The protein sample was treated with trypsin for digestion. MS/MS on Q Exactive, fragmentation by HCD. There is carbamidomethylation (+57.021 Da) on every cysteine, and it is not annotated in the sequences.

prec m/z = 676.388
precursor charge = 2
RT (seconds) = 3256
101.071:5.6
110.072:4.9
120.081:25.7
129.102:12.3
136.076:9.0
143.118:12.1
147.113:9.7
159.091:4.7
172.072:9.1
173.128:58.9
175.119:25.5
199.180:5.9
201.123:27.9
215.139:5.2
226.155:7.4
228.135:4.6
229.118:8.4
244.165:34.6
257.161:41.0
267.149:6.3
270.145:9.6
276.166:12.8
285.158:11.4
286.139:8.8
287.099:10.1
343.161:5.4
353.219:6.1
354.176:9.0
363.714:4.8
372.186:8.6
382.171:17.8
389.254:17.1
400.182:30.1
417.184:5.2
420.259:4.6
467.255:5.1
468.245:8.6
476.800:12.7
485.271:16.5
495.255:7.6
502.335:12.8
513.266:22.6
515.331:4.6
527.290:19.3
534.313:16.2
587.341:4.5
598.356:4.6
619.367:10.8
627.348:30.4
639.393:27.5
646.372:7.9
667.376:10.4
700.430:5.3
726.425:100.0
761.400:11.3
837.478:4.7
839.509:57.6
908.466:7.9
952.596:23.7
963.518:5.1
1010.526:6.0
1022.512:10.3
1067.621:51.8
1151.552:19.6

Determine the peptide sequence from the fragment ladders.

Neutral mass 1350.761 Da (precursor m/z 676.388, 2+).

From a start of water plus a proton (19.018), the y ions read from the C-terminal end:
y1 175.119: +156.101 = R
y2 276.166: +101.047 = T
y3 389.254: +113.088 = L/I
y4 502.335: +113.081 = L/I
y5 639.393: +137.058 = H
y6 726.425: +87.032 = S
y7 839.509: +113.084 = L/I
y8 952.596: +113.087 = L/I
y9 1067.621: +115.025 = D
Delta (MH+ - last y): 284.15 = a gap that could be Q + R

b series, read from the N-terminus, starting from a proton (1.007):
b ion 172.072: +171.065 = a gap that could be G + N
b ion 285.158: +113.086 = L/I
b ion 400.182: +115.024 = D
b ion 513.266: +113.084 = L/I
b ion 963.518: +450.252 = a gap (residues unknown)
Difference between MH+ less water and the last b ion: 370.24 = a gap (residues unknown)

From these steps alone: <171.065>LDLLSHLLTR. L is written for L/I.

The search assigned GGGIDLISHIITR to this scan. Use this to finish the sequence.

- GGG: calculated 171.064, observed 171.065
The whole peptide comes to 1350.762 Da, against 1350.761 measured.

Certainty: firm, 99%
Assigned peaks: 110.07 imm H; 172.07 b3+; 173.13 int(IS-CO); 175.12 y1+; 201.12 int(IS); 215.14 int(IT); 228.14 int(GGI); 229.12 int(ID); 257.16 a4+; 276.17 y2+; 285.16 b4+; 286.14 int(GID); 343.16 int(GGID); 363.71 y6++; 372.19 a5+; 382.17 b5-H2O+; 389.25 y3+; 400.18 b5+; 420.26 y7++; 476.80 y8++; 485.27 a6+; 495.26 b6-H2O+; 502.34 y4+; 513.27 b6+; 534.31 y9++; 619.37 y11++; 639.39 y5+; 667.38 precursor-H2O++; 726.43 y6+; 839.51 y7+; 952.60 y8+; 963.52 b10+; 1067.62 y9+